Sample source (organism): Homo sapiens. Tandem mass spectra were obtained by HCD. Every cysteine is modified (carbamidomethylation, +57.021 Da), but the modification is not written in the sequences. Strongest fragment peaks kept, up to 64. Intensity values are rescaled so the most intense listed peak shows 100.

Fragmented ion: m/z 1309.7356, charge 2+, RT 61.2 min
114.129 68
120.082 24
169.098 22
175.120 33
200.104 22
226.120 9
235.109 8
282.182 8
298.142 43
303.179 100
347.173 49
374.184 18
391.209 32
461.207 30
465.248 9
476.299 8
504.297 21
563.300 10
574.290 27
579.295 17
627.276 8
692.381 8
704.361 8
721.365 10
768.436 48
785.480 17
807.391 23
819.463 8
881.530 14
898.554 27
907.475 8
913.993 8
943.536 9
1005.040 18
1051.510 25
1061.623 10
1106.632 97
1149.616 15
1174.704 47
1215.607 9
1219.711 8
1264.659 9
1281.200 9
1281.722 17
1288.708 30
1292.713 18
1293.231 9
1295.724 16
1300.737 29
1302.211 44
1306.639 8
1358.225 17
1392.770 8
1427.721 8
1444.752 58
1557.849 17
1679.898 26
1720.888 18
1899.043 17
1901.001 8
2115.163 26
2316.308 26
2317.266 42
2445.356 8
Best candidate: AYRIPALLYLPGQQSLLAFAEQR
Probability correct: 90%
Alternatives: none
Molecular formula: C122H192N32O32
From protein: Sialidase-2 (NEU2, Q9Y3R4)
Protein positions: 19-41
Peaks accounted for: 303.18 [y2], 1444.75 [y13], 768.44 [b7-NH3], 1174.70 [b10], 175.12 [y1], 391.21 [b3], 1300.74 [prec-H2O 2+], 898.55 [b8], 2115.16 [y19], 2316.31 [b21], 120.08 [imm(F)], 169.10 [internal PA], 504.30 [b4], 374.18 [b3-NH3], 1720.89 [y15], 1557.85 [y14], 785.48 [b7], 881.53 [b8-NH3], 721.37 [y6], 1061.62 [b9], 235.11 [b2], 282.18 [internal IPA], 476.30 [a4], 1427.72 [y13-NH3]